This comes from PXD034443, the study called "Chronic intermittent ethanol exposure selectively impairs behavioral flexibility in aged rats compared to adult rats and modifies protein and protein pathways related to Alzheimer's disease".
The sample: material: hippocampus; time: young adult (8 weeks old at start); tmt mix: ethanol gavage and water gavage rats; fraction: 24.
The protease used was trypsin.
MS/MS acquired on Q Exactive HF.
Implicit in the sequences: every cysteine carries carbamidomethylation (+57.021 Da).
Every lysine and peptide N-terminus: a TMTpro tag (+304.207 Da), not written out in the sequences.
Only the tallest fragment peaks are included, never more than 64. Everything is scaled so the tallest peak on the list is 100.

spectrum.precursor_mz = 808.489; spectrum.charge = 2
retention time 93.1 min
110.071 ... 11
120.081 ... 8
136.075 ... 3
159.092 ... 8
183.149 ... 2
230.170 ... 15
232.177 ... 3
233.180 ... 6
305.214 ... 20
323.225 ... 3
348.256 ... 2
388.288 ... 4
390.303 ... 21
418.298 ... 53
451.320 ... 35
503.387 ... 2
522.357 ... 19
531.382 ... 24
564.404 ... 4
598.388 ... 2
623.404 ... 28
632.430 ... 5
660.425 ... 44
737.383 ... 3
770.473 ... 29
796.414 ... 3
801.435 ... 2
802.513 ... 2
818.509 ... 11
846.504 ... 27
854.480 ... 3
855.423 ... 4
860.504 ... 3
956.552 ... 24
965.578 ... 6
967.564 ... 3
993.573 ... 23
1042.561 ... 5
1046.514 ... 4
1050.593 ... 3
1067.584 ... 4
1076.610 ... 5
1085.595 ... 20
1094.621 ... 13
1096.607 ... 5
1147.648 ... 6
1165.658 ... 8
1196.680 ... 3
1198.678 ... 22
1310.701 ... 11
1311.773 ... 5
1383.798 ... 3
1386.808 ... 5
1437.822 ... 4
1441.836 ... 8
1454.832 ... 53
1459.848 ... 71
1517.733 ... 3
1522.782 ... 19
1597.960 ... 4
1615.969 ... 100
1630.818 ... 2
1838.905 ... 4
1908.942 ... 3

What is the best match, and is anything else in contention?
{"IIEWFTAK": "99%"}

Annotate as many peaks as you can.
[(120.081, "imm(F)"), (159.092, "imm(W)"), (305.214, "whole tag"), (390.303, "a1"), (418.298, "b1"), (451.320, "y1"), (503.387, "a2"), (522.357, "y2"), (531.382, "b2"), (623.404, "y3"), (632.430, "a3"), (660.425, "b3"), (770.473, "y4"), (818.509, "a4"), (846.504, "b4"), (956.552, "y5"), (965.578, "a5"), (993.573, "b5"), (1067.584, "y6-H2O"), (1076.610, "b6-H2O"), (1085.595, "y6"), (1094.621, "b6"), (1147.648, "b7-H2O"), (1165.658, "b7"), (1198.678, "y7"), (1615.969, "parent")]
Likely co-fragmented peptide: QVGQHIEVDPDWEAAIAIQMQLK (4+, m/z 807.69): y2 564.404, b5 854.480, b6 967.564, b7 1096.607, b9 1310.701, b11 1522.782, b14 1908.942